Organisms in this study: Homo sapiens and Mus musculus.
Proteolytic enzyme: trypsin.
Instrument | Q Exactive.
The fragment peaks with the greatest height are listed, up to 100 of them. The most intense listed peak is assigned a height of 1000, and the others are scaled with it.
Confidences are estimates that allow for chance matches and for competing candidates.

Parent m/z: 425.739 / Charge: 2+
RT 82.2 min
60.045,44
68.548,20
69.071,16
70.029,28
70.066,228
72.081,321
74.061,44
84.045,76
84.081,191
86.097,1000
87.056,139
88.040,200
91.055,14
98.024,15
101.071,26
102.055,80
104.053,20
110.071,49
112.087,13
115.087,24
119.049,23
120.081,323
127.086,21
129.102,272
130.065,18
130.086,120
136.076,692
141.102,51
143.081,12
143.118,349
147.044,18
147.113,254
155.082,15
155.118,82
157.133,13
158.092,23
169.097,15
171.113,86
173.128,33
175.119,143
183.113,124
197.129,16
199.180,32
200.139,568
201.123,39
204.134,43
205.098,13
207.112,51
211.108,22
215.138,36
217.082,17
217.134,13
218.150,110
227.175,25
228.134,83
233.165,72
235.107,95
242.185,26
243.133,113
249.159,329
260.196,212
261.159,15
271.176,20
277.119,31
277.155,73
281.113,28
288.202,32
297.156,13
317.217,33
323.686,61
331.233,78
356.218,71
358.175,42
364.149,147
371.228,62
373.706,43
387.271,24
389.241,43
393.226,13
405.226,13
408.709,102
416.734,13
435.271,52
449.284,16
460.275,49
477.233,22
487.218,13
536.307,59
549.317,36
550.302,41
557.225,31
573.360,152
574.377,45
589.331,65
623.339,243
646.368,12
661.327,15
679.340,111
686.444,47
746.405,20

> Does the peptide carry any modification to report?
Negative.

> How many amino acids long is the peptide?
7 amino acid residues.

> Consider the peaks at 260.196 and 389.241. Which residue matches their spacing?
Measured gap 129.045 versus residue mass 129.043: a match to glutamate (E).

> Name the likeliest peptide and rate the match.
NLSFEIK
Chance of being right: 99%
Other possibilities: none close

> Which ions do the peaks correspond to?
m/z 60.045: immonium S
m/z 84.045: immonium E-H2O
m/z 84.081: immonium K-NH3
m/z 86.097: immonium L/I
m/z 87.056: a_1
m/z 102.055: immonium E
m/z 120.081: immonium F
m/z 129.102: y_1-H2O
m/z 130.086: y_1-NH3
m/z 147.113: y_1
m/z 200.139: a_2
m/z 211.108: b_2-NH3
m/z 228.134: b_2
m/z 242.185: y_2-H2O
m/z 260.196: y_2
m/z 297.156: b_3-H2O
m/z 364.149: internal SFE
m/z 371.228: y_3-H2O
m/z 389.241: y_3
m/z 416.734: precursor-H2O 2+
m/z 477.233: internal LSFE
m/z 536.307: y_4
m/z 623.339: y_5

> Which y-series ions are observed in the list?
y1, y2, y3, y4 and y5.

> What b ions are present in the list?
b2.